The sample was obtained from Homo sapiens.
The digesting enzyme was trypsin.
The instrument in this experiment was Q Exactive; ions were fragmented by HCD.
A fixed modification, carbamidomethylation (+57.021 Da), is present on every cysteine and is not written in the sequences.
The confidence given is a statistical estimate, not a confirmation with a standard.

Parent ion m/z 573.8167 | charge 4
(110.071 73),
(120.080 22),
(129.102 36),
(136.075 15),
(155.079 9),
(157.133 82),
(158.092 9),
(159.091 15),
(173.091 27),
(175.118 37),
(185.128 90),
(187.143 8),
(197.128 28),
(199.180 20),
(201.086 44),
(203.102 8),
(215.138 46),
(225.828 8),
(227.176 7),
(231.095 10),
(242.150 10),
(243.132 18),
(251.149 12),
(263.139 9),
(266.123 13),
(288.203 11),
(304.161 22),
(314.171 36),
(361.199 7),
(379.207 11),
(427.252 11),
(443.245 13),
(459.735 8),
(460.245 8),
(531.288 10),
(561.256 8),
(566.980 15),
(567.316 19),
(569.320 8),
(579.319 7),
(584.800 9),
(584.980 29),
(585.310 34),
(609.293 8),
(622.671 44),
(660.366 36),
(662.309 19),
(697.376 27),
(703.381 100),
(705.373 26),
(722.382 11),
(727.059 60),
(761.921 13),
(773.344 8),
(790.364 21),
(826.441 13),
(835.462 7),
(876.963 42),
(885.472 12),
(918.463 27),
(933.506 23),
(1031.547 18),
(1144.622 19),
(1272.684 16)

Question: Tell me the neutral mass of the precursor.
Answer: 2291.238 Da [(m/z − 1.00728) × 4].

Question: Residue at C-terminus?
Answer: Arginine, R.

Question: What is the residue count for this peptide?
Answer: A total of 19 residues.

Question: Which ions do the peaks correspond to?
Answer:
y1	175.118
y2	304.161
y4	561.256
y5	662.309
y6	790.364
y7	918.463
y7^2+	459.735
y8	1031.547
y9	1144.622
y10	1272.684
y11^2+	705.373
y12^2+	761.921
y13^2+	826.441
y14^2+	876.963
y14^3+	584.980
y15^2+	933.506
y15^3+	622.671
y16^3+	660.366
y17^3+	703.381
y18^3+	727.059
b2	185.128
b3	314.171
b4	427.252
y1-NH3	158.092
y6-NH3	773.344
a2	157.133
parent-H2O^4+	569.320
int AE-CO	173.091
int LT-CO	187.143
int LT-H2O	197.128
int LL-CO	199.180
int AE	201.086
int TE-CO	203.102
int LT	215.138
int LL	227.176
int TE	231.095
int QL	242.150
int EL	243.132
int LH	251.149
int HQ	266.123
int LHQ	379.207
imm H	110.071
y14^3+ isotope	585.310

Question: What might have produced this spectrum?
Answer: {"IAELLTELHQLIKQTQEER": "99%"}

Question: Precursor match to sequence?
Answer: The calculated m/z is 573.8194, so the error is -4.7 ppm.

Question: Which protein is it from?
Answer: SAGA-associated factor 29 (SGF29, Q96ES7), residues 10 to 28.

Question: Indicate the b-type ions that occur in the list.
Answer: b2, b3 and b4.

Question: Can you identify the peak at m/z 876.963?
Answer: The annotation at m/z 876.963 is y14^2+, which stands for the last 14 residues (TELHQLIKQTQEER), charge 2+.